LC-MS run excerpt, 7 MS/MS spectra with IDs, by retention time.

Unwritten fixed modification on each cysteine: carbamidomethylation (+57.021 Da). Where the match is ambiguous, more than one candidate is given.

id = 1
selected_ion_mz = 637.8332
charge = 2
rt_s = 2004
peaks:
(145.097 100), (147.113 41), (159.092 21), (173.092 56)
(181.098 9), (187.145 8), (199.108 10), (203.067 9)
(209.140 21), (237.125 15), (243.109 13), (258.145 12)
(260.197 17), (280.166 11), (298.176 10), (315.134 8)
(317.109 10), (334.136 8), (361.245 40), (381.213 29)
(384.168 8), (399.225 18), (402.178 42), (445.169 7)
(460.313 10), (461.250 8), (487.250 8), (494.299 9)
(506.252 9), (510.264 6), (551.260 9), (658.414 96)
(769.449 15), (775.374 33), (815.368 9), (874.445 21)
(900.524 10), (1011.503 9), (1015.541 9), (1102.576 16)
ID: TASDNQPTVTIK [firm]
Peak identities:
  145.097 a2
  147.113 y1
  173.092 b2
  181.098 int. PT-H2O
  199.108 int. PT
  203.067 int. SD
  243.109 int. NQ
  260.197 y2
  280.166 int. PTV-H2O
  298.176 int. PTV
  317.109 int. SDN
  361.245 y3
  399.225 int. PTVT
  445.169 int. SDNQ
  460.313 y4
  658.414 y6
  769.449 y7-NH3
  900.524 y8
  1015.541 y9
  1102.576 y10

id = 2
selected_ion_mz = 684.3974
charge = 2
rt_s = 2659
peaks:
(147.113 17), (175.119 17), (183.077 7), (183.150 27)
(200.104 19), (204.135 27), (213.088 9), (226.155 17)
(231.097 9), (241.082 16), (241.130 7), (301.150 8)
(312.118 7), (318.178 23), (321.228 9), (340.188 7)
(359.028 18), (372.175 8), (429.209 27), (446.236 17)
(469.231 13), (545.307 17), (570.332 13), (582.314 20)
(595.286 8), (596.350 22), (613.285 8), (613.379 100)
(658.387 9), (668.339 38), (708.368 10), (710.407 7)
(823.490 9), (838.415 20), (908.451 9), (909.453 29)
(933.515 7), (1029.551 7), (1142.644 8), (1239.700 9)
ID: KPIEEIIVQNGK [firm]
Peak identities:
  147.113 y1
  204.135 y2
  226.155 b2
  301.150 y3-NH3
  318.178 y3
  321.228 b3-H2O
  340.188 int. PIE
  372.175 int. IEE
  429.209 y4-NH3
  446.236 y4
  469.231 int. PIEE
  545.307 y5
  582.314 int. PIEEI
  658.387 y6
  710.407 b6
  823.490 b7
  1029.551 y9
  1142.644 y10
  1239.700 y11

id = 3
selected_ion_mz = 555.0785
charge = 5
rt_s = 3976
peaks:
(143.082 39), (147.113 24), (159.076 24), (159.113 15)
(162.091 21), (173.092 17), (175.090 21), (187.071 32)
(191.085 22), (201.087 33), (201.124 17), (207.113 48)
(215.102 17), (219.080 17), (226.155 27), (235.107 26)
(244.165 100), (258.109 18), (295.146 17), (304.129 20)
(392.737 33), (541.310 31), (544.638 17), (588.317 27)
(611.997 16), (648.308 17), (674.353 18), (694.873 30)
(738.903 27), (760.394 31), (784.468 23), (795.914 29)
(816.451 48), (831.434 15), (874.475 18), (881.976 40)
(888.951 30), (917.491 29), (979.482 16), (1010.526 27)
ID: FSSMAEVDAAMAARPHSIDGRVVEPK [good]
Peak identities:
  143.082 int. AA
  147.113 y1
  159.076 int. DA-CO
  173.092 int. AE-CO
  187.071 int. DA
  191.085 int. SM-CO
  201.087 int. AE
  201.124 int. SI
  207.113 a2
  215.102 int. VD
  219.080 int. SM
  226.155 y2-H2O
  235.107 b2
  244.165 y2
  258.109 int. DAA
  304.129 b3-H2O
  392.737 y7 2+
  544.638 y15 3+
  588.317 y16 3+
  611.997 y17 3+
  784.468 y7
  816.451 y15 2+
  881.976 y16 2+
  917.491 y17 2+
  1010.526 y19 2+

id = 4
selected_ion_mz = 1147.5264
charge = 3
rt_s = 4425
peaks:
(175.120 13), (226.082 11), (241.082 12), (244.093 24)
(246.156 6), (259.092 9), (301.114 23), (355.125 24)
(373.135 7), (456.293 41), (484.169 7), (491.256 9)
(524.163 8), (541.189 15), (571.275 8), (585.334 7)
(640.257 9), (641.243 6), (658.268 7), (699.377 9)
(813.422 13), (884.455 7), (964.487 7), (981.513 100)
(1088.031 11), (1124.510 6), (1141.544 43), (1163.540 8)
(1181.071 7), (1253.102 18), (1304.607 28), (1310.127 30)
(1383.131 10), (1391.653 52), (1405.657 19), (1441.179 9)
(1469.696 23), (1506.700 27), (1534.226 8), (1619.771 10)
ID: EENEGVYNGSWGGRGEVITTYCPANNEPIAR isolated at M+1 [firm]
Peak identities:
  175.120 y1
  226.082 int. EN-H2O
  241.082 b2-H2O
  244.093 int. EN
  246.156 y2
  259.092 b2
  301.114 int. NEG
  355.125 b3-H2O
  373.135 b3
  456.293 y4
  484.169 b4-H2O
  491.256 y9 2+
  541.189 b5-H2O
  571.275 y10 2+
  585.334 y5
  640.257 b6-H2O
  641.243 b6-NH3
  658.268 b6
  699.377 y6
  813.422 y7
  884.455 y8
  964.487 y9-NH3
  981.513 y9
  1088.031 y20 2+
  1124.510 y10-NH3
  1141.544 y10
  1181.071 y21 2+
  1253.102 y23 2+
  1304.607 y11
  1310.127 y24 2+
  1383.131 y25-NH3 2+
  1391.653 y25 2+
  1405.657 y12
  1441.179 y26 2+
  1469.696 y27 2+
  1506.700 y13
  1534.226 y28 2+
  1619.771 y14

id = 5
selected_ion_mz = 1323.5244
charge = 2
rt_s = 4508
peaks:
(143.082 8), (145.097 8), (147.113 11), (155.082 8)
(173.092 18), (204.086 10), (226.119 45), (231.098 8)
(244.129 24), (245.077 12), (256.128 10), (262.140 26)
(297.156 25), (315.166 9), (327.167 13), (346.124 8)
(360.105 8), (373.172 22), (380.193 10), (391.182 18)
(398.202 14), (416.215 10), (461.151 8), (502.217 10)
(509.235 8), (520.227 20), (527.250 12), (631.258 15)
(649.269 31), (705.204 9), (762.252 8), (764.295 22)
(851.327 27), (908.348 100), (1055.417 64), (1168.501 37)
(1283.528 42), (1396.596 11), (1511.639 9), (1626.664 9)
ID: AATATEDDEDDDIDLFGSDEEEDK isolated at M+1 [firm]
Peak identities:
  143.082 b2
  145.097 int. AT-CO
  147.113 y1
  155.082 int. AT-H2O
  173.092 int. AT
  226.119 b3-H2O
  231.098 int. TE
  244.129 b3
  245.077 int. ED
  262.140 y2
  297.156 b4-H2O
  315.166 b4
  346.124 int. TED
  360.105 int. EDD
  373.172 y3-H2O
  391.182 y3
  398.202 b5-H2O
  416.215 b5
  461.151 int. TEDD
  502.217 y4-H2O
  520.227 y4
  527.250 b6-H2O
  631.258 y5-H2O
  649.269 y5
  764.295 y6
  851.327 y7
  908.348 y8
  1055.417 y9
  1168.501 y10
  1283.528 y11
  1511.639 y13
  1626.664 y14

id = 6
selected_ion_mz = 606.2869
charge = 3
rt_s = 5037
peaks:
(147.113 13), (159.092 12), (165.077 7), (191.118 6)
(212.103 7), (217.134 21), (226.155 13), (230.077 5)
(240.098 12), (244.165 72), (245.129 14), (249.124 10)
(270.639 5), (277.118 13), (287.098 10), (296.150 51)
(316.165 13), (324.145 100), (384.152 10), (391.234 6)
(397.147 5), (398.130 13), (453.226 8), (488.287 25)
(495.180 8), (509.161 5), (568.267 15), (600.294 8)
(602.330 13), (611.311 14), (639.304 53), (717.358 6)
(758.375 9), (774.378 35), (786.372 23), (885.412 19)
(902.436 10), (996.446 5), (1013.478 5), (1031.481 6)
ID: HWPFAFEQGDNPFPK [firm]
Peak identities:
  147.113 y1
  159.092 imm. W
  212.103 int. NP
  217.134 int. PF-CO
  226.155 y2-H2O
  230.077 int. DN
  244.165 y2
  245.129 int. PF
  249.124 int. FE-CO
  277.118 int. FE
  287.098 int. GDN
  296.150 a2
  316.165 int. PFA
  324.145 b2
  384.152 int. GDNP
  391.234 y3
  488.287 y4
  568.267 b4
  602.330 y5
  611.311 a5
  639.304 b5
  717.358 y6
  758.375 a6
  774.378 y7
  786.372 b6
  885.412 y8-NH3
  902.436 y8
  1013.478 y9-H2O
  1031.481 y9

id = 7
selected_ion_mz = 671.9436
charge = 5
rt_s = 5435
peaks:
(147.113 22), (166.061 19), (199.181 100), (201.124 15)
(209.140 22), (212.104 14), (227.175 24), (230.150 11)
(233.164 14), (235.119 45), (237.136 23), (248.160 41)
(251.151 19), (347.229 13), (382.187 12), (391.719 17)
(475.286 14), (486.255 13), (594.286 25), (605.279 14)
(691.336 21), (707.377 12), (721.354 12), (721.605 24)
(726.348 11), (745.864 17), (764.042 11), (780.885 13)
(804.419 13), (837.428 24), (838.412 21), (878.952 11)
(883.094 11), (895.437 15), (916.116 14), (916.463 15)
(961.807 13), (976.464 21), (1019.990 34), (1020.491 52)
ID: LIFPHVELDLHSYDLGIENRDATNDQVTK isolated at M+3 [good]
Peak identities:
  147.113 y1
  199.181 a2
  227.175 b2
  230.150 y2-H2O
  248.160 y2
  347.229 y3
  382.187 int. FPH
  475.286 y4
  691.336 int. PHVELD
  780.885 y14 2+
  837.428 y15 2+
  976.464 y17 2+
  1019.990 y18 2+
  1020.491 y18 2+ isotope

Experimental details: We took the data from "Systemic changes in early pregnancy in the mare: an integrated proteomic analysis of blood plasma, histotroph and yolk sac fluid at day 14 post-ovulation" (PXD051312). Origin (species): Equus caballus. The study examines systemic proteome changes in early equine pregnancy by comparing blood plasma from pregnant and non-pregnant Thoroughbred mares at day 14 after ovulation. Plasma results were aligned with proteomes of uterine fluid (histotroph) and conceptus yolk sac fluid from 14-day pregnant mares. Proteins were digested with trypsin. Fragmentation method: HCD.